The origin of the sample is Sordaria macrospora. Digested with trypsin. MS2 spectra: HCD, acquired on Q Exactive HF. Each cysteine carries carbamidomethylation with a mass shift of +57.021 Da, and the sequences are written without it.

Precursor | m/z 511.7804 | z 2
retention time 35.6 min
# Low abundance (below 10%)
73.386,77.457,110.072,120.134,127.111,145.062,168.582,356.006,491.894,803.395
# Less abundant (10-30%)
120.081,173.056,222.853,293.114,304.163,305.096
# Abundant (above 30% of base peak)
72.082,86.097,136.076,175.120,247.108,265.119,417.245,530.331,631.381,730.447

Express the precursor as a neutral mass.
1021.546 Da [(m/z − 1.00728) × 2].

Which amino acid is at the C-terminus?
That is arginine (R).

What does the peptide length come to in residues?
Residues: 8.

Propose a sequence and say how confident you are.
- EYVTLLER: very high, 99%

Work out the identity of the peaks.
72.082 immonium V | 86.097 immonium L/I | 136.076 immonium Y | 175.120 y1 | 265.119 a2 | 293.114 b2 | 304.163 y2 | 417.245 y3 | 530.331 y4 | 631.381 y5 | 730.447 y6

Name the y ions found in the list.
y1, y2, y3, y4, y5 and y6.

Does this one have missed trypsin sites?
There are none.

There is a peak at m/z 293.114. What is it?
The peak at m/z 293.114 comes from b2, that is, the first 2 residues (EY), charge 1+.

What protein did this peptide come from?
FMC1 protein family (SMACR_00667, A0A8S9A015), residues 76 to 83.